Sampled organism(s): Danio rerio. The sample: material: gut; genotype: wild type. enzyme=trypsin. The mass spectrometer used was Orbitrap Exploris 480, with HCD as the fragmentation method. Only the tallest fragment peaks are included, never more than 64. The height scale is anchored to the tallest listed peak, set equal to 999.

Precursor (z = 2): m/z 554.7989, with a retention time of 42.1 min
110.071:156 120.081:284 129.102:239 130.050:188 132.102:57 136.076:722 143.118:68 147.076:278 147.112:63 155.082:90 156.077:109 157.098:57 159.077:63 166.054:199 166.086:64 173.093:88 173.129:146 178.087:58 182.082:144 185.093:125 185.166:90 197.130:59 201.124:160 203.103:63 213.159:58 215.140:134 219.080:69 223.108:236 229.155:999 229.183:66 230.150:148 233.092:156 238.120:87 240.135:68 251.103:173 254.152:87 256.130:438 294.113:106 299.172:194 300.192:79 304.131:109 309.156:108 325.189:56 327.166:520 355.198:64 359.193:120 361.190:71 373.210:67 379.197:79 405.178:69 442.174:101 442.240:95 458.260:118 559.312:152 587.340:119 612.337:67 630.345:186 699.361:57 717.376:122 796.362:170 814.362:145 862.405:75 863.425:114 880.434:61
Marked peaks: 132.102 -> y1, 136.076 -> Imm-Y, 223.108 -> a2, 229.155 -> y2, 233.092 -> b2-H2O, 251.103 -> b2, 304.131 -> b3-H2O, 355.198 -> internal KEP, 359.193 -> internal TKE, 373.210 -> internal ATVT, 405.178 -> b4-H2O, 458.260 -> internal VTKE, 587.340 -> y5, 880.434 -> b8
Likeliest peptide: YSATVTKEPL 65% or other 35%